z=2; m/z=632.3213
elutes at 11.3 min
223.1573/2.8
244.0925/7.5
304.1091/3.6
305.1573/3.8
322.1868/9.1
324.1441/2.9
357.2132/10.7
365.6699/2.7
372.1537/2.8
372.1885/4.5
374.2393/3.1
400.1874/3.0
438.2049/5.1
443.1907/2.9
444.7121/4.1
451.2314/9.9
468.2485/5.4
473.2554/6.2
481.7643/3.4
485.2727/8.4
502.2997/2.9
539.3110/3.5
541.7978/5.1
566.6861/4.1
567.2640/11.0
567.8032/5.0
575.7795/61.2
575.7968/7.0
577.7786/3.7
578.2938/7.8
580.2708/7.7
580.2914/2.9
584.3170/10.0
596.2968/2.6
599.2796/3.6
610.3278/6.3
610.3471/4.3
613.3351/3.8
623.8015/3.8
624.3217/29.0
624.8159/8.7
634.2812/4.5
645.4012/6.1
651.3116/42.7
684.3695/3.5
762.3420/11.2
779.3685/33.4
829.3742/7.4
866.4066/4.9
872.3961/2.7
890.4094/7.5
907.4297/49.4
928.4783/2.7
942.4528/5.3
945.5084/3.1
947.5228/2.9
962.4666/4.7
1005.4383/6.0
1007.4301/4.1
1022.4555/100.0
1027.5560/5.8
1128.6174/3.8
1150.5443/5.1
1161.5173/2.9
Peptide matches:
#1 IKDQQAEEFR (99%)
Chemical formula: C54H86N16O19; Bond coverage: 8 of 9; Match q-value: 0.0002; Neutral mass: 1262.628 Da
Fragment assignments: 1022.46 y8, 575.78 y9++, 907.43 y7, 651.31 y5, 779.37 y6, 762.34 y6-NH3, 567.26 y9-NH3++, 357.21 b3, 451.23 y3, 322.19 y2, 485.27 b4, 580.27 y4, 244.09 DQ internal, 890.41 y7-NH3, 1005.44 y8-NH3, 468.25 b4-NH3, 942.45 b8, 1150.54 y9, 372.19 KDQ internal, 634.28 y5-NH3, 623.80 parent-NH3++, 305.16 y2-NH3, 613.34 b5, 684.37 b6, 443.19 DQQA internal, 372.15 DQQ internal

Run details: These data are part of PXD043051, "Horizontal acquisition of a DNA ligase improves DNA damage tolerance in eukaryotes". The sample was obtained from Adineta vaga. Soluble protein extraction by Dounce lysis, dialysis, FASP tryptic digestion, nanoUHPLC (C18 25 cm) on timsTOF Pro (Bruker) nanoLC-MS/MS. Sample conditions: material: whole animal soluble protein extract. Protein cleavage by trypsin. Analysis was carried out on timsTOF Pro.